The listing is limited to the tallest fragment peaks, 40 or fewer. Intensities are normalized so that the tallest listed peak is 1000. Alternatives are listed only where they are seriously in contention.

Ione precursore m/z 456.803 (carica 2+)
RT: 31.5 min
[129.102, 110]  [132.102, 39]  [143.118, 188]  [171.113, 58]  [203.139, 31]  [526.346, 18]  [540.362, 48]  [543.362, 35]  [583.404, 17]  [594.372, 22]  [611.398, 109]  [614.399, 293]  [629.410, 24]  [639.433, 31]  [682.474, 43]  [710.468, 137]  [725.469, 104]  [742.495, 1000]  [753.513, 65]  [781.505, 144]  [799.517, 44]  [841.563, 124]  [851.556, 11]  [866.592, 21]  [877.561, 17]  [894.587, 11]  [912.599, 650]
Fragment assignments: y1 at 132.102 | y2 at 203.139 | y5 at 543.362 | y6 at 614.399 | y7 at 742.495 | y8 at 841.563 | b2 at 171.113 | b5 at 526.346 | b6 at 639.433 | b7 at 710.468 | b8 at 781.505 | y7-NH3 at 725.469 | a2 at 143.118 | a7 at 682.474 | a8 at 753.513 | p at 912.599
Candidate: AVKARLAAL (prob. 0.99)
PTMs: none | Calculated mass: 911.5916 Da | Explained intensity: 87% | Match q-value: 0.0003 | Source protein: Spectrin alpha chain, non-erythrocytic 1 (SPTAN1, Q13813) | Residues: 1628-1636 | Taxon: Homo sapiens | Precursor neutral mass: 911.591 Da | Order not fixed by the main ion series: none

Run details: The sample was sourced from Homo sapiens. These are peptides measured without any protease digest. MS/MS acquired on Orbitrap Fusion Lumos.